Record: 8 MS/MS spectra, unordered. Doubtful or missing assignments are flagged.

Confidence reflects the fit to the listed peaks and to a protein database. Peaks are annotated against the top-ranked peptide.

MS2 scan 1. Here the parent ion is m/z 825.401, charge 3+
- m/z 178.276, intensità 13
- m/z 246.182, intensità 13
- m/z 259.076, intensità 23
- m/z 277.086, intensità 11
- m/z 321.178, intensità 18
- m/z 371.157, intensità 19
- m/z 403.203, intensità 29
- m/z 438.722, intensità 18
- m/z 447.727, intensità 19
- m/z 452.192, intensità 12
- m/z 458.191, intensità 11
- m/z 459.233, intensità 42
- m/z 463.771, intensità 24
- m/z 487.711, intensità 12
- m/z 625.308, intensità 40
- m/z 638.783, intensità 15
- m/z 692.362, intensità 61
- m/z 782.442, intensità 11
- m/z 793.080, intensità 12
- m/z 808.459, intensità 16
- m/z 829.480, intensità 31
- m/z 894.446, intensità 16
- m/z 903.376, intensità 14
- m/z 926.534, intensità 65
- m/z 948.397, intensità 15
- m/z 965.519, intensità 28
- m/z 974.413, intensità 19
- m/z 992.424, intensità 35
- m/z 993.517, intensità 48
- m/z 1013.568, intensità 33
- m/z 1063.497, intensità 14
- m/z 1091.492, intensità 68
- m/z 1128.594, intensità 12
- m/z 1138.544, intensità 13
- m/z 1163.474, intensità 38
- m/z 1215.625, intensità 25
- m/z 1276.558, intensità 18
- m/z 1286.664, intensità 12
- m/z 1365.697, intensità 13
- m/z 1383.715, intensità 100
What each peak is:
| m/z | ion |
|---|---|
| 246.182 | y2+ |
| 829.480 | y7+ |
| 926.534 | y8+ |
| 463.771 | y8++ |
| 1013.568 | y9+ |
| 1128.594 | y10+ |
| 1215.625 | y11+ |
| 1286.664 | y12+ |
| 1383.715 | y13+ |
| 692.362 | y13++ |
| 459.233 | b4+ |
| 992.424 | b9+ |
| 1091.492 | b10+ |
| 1365.697 | y13-H2O+ |
| 625.308 | b6-H3PO4+ |
| 903.376 | b8-H2O+ |
| 452.192 | b8-H2O++ |
| 894.446 | b9-H3PO4+ |
| 974.413 | b9-H2O+ |
| 447.727 | b9-H3PO4++ |
| 487.711 | b9-H2O++ |
| 993.517 | b10-H3PO4+ |
| 1063.497 | a10+ |
| 371.157 | internal-PASD |
| 458.191 | internal-PASDS |
What it could be:
* RSSQPS(+79.97)PTAVPASDSPPTKQEVK	0.98

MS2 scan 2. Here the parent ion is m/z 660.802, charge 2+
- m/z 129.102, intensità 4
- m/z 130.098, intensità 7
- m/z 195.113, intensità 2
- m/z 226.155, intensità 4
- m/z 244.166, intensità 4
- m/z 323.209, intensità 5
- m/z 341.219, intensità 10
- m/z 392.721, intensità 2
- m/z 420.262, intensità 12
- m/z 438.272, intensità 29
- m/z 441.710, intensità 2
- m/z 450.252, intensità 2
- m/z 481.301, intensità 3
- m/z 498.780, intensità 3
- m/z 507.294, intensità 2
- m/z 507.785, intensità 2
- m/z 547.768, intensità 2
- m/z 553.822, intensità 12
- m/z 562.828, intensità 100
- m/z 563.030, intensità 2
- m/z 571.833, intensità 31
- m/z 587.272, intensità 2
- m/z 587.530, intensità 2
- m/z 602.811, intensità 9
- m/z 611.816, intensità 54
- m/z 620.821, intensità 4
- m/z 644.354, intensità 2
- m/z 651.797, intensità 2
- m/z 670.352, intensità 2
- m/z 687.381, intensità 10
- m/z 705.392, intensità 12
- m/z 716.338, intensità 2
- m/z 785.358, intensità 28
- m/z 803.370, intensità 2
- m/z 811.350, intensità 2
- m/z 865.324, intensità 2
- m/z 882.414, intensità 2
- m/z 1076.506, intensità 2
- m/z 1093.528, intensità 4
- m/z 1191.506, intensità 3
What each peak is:
| m/z | ion |
|---|---|
| 244.166 | y2+ |
| 341.219 | y3+ |
| 438.272 | y4+ |
| 716.338 | b5+ |
| 129.102 | y1-H2O+ |
| 226.155 | y2-H2O+ |
| 323.209 | y3-H2O+ |
| 420.262 | y4-H2O+ |
| 507.294 | y5-H3PO4+ |
| 587.272 | y5-H2O+ |
| 644.354 | y6-H3PO4+ |
| 811.350 | y7-H3PO4+ |
| 481.301 | b4-H3PO4+ |
| 785.358 | b6-H3PO4+ |
| 865.324 | b6-H2O+ |
| 882.414 | b7-H3PO4+ |
| 441.710 | b7-H3PO4++ |
| 1076.506 | b9-H3PO4+ |
| 611.816 | precursor-H3PO4++ |
| 651.797 | precursor-H2O++ |
What it could be:
* RRVS(+79.97)HS(+79.97)PPPK	0.99

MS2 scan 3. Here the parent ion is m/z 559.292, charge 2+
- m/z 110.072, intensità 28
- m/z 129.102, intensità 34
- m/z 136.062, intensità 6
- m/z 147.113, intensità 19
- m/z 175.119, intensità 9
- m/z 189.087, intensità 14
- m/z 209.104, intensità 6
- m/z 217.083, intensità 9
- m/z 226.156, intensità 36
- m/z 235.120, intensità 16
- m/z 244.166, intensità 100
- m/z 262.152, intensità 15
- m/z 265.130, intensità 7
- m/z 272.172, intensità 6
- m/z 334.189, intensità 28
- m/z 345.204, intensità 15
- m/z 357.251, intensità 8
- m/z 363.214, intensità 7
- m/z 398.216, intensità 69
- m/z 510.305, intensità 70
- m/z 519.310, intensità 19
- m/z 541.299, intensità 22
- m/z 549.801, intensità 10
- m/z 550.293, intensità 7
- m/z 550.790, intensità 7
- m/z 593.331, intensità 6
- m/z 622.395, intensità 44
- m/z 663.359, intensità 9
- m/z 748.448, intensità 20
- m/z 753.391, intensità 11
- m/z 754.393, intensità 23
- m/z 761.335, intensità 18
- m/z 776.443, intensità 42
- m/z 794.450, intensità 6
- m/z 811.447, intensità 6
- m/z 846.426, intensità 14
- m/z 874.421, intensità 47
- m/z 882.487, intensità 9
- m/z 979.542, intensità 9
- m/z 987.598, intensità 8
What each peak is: none made
What it could be: none found

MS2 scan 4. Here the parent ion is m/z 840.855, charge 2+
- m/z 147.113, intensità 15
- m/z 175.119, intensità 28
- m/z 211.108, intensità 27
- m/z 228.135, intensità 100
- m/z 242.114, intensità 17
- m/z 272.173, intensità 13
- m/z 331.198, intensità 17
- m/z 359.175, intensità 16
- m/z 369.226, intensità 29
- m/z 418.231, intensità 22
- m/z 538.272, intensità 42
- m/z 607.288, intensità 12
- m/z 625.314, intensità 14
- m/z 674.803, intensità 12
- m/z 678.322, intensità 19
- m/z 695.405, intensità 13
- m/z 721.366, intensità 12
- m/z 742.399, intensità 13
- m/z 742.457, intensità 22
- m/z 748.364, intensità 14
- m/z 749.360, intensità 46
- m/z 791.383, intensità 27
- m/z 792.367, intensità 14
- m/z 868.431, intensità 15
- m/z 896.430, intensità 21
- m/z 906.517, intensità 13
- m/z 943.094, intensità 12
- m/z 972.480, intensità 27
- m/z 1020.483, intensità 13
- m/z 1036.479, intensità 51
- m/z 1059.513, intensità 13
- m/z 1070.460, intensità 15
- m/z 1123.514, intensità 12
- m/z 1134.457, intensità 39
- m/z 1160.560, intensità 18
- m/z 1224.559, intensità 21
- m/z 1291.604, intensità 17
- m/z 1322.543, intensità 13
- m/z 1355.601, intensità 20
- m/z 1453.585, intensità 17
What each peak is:
| m/z | ion |
|---|---|
| 147.113 | y1+ |
| 538.272 | y4+ |
| 1134.457 | y10+ |
| 1322.543 | y12+ |
| 1453.585 | y13+ |
| 228.135 | b2+ |
| 359.175 | b3+ |
| 607.288 | y5-H3PO4+ |
| 1036.479 | y10-H3PO4+ |
| 1070.460 | y10-CH4SO+ |
| 1123.514 | y11-H3PO4+ |
| 1224.559 | y12-H3PO4+ |
| 1355.601 | y13-H3PO4+ |
| 211.108 | b2-NH3+ |
What it could be:
* VQMTSPSSTGS(+79.97)PM(+15.99)FK	0.65
* VQMTSPSS(+79.97)TGSPM(+15.99)FK	0.15
* VQMTSPS(+79.97)STGSPM(+15.99)FK	0.10
* VQMTSPSST(+79.97)GSPM(+15.99)FK	0.05
Same sequence; the site is what is uncertain.

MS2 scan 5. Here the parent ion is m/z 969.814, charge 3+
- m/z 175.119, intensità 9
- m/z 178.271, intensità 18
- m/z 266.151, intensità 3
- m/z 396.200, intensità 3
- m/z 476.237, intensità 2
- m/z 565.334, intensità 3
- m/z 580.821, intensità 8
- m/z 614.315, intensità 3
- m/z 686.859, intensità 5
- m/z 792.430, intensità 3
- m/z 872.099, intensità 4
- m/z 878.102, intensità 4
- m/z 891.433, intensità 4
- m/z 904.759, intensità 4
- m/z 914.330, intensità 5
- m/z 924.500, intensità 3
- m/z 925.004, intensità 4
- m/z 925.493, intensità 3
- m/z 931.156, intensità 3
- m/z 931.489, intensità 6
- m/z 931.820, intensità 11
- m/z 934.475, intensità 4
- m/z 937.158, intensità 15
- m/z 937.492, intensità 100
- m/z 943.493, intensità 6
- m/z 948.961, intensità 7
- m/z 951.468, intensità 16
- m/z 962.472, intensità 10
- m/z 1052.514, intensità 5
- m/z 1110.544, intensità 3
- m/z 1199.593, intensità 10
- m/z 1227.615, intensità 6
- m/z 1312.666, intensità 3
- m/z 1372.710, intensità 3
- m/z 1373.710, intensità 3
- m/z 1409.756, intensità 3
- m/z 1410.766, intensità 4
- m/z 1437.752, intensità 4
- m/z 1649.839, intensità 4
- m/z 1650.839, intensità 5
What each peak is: none made
What it could be: not identified

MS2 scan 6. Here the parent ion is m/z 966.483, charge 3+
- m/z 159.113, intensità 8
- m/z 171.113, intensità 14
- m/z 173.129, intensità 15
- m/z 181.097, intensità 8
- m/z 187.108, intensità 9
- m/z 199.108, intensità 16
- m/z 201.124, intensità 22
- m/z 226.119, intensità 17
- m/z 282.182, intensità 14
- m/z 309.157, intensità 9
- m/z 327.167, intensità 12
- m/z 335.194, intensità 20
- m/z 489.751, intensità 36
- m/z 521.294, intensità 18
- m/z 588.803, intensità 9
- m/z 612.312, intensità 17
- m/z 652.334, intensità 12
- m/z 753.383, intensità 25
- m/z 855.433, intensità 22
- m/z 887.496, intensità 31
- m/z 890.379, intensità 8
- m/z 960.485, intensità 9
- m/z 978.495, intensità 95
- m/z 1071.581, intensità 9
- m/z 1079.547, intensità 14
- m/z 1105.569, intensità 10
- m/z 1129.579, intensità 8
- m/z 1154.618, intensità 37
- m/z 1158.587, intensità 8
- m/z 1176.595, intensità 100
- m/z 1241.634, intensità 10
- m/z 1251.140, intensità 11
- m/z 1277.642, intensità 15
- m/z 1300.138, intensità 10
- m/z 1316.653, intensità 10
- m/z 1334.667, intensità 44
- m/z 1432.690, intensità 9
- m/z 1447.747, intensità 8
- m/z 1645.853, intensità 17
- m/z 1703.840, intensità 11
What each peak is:
| m/z | ion |
|---|---|
| 335.194 | y3+ |
| 521.294 | y5+ |
| 652.334 | y6+ |
| 753.383 | y7+ |
| 978.495 | y9+ |
| 489.751 | y9++ |
| 1079.547 | y10+ |
| 1176.595 | y11+ |
| 588.803 | y11++ |
| 1277.642 | y12+ |
| 1334.667 | y13+ |
| 1447.747 | y14+ |
| 1645.853 | y16+ |
| 201.124 | b2+ |
| 887.496 | b9+ |
| 1071.581 | b11+ |
| 960.485 | b19++ |
| 1158.587 | y11-H2O+ |
| 1316.653 | y13-H2O+ |
| 282.182 | b3-H2O+ |
| 1154.618 | b12-H3PO4+ |
| 1432.690 | b14-H2O+ |
| 1703.840 | b17-H2O+ |
| 173.129 | a2+ |
| 159.113 | internal-SV-CO |
| 171.113 | internal-LG |
| 181.097 | internal-PT-H2O |
| 187.108 | internal-SV |
| 199.108 | internal-PT |
| 226.119 | internal-PQ |
| 309.157 | internal-TPQ-H2O |
| 327.167 | internal-TPQ |
What it could be:
* LSVGSVTSRPST(+79.97)PTLGTPTPQTMSVSTK	0.80
* LSVGSVTSRPS(+79.97)TPTLGTPTPQTMSVSTK	0.10
Same sequence; the site is what is uncertain.

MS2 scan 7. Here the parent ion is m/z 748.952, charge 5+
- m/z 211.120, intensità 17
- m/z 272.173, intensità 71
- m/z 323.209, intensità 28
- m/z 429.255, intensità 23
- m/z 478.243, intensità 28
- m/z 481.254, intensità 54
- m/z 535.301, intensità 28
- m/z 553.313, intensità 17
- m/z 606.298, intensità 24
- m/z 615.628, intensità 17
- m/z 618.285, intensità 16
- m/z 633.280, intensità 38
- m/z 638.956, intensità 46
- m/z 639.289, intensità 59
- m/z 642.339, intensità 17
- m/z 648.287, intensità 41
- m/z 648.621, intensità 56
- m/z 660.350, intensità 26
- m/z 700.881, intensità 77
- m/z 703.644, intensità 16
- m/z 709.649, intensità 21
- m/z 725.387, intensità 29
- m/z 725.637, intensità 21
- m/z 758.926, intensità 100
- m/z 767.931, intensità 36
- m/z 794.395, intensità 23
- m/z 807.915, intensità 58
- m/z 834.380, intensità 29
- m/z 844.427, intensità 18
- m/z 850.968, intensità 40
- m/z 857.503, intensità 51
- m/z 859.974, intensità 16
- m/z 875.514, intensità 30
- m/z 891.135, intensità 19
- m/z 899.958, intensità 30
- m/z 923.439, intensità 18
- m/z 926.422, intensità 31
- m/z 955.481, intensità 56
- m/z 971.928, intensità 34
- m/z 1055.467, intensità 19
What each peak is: none made
What it could be: none found

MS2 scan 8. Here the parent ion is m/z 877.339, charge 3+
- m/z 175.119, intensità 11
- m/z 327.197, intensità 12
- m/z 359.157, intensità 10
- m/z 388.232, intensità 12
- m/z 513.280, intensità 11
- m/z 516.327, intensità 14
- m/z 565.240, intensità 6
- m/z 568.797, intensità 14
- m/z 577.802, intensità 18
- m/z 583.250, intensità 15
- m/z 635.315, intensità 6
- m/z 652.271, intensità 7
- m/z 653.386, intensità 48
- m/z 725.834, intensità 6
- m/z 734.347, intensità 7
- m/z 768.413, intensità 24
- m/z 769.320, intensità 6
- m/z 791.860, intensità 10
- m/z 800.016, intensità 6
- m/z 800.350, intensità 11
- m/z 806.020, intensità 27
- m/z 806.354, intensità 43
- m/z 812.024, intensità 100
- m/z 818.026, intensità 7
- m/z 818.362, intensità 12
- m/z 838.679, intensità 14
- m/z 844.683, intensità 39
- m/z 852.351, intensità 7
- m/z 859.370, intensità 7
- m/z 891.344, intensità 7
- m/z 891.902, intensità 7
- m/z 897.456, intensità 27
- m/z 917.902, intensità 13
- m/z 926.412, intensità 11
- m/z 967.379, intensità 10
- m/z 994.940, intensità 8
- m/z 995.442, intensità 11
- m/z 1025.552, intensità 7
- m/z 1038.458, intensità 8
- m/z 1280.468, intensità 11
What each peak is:
| m/z | ion |
|---|---|
| 175.119 | y1+ |
| 388.232 | y3+ |
| 516.327 | y4+ |
| 653.386 | y5+ |
| 327.197 | y5++ |
| 768.413 | y6+ |
| 897.456 | y7+ |
| 1025.552 | y8+ |
| 513.280 | y8++ |
| 577.802 | y9++ |
| 635.315 | y10++ |
| 359.157 | b3+ |
| 583.250 | b5+ |
| 568.797 | y9-H2O++ |
| 734.347 | y12-H3PO4++ |
| 791.860 | y13-H3PO4++ |
| 891.902 | y15-H3PO4++ |
| 565.240 | b5-H2O+ |
| 652.271 | b6-H3PO4+ |
| 852.351 | b8-H3PO4+ |
| 967.379 | b9-H3PO4+ |
| 844.683 | precursor-H3PO4+++ |
What it could be:
* KDDSHS(+79.97)AEDS(+79.97)EDEKEDHKNVR	0.85
* KDDS(+79.97)HSAEDS(+79.97)EDEKEDHKNVR	0.10
Same sequence; the site is what is uncertain.

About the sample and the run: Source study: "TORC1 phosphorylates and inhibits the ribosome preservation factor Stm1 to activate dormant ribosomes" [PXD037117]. Species listed for the study: Saccharomyces cerevisiae and Homo sapiens. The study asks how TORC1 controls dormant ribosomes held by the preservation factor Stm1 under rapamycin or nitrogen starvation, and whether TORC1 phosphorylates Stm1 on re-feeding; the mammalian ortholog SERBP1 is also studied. Tandem mass spectra were obtained on Orbitrap Fusion Lumos.